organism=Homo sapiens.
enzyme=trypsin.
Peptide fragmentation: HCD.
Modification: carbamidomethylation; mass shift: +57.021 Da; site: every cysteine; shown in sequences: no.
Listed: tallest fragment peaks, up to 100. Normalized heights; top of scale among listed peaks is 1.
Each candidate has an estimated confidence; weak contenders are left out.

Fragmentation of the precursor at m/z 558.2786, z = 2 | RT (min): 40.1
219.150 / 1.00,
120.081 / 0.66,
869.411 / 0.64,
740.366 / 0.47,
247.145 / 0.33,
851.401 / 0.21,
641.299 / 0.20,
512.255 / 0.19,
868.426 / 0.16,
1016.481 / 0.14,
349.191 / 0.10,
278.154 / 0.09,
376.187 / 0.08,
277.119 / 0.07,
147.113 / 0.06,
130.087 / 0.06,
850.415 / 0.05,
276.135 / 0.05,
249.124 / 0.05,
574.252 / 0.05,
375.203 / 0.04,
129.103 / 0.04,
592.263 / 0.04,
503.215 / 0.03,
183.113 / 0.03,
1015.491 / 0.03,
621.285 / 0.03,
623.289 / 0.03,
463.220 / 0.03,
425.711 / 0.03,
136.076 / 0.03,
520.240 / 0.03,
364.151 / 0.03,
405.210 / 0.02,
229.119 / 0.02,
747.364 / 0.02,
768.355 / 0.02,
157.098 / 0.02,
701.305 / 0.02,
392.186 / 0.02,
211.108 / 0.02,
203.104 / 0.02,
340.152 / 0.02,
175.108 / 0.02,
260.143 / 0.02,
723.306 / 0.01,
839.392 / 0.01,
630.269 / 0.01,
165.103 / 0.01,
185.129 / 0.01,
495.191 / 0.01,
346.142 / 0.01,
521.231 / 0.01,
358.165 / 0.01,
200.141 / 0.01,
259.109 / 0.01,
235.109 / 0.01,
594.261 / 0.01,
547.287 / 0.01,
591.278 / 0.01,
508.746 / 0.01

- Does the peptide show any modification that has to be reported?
  Yes, specifically deamidation on Q3.

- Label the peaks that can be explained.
  y1 147.113
y2 278.154
y3 349.191
y4 512.255
y5 641.299
y6 740.366
y7 869.411
y8 1016.481
y8^2 508.746
b2 247.145
b3 376.187
y1-H2O 129.103
y1-NH3 130.087
y2-H2O 260.143
y5-H2O 623.289
y7-H2O 851.401
a2 219.150
int. Q[Deamidated]V 229.119
int. YA 235.109
int. FQ[Deamidated]-CO 249.124
int. FQ[Deamidated] 277.119
int. EYA-H2O 346.142
int. EYA 364.151
int. VEY 392.186
int. VEYA 463.220
int. EYAM 495.191
imm(F) 120.081
imm(Y) 136.076

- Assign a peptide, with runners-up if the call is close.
  #1 VFQ[Deamidated]VEYAMK (95%)

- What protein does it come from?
  Proteasome subunit alpha type-3 (PSMA3, P25788), residues 21 to 29.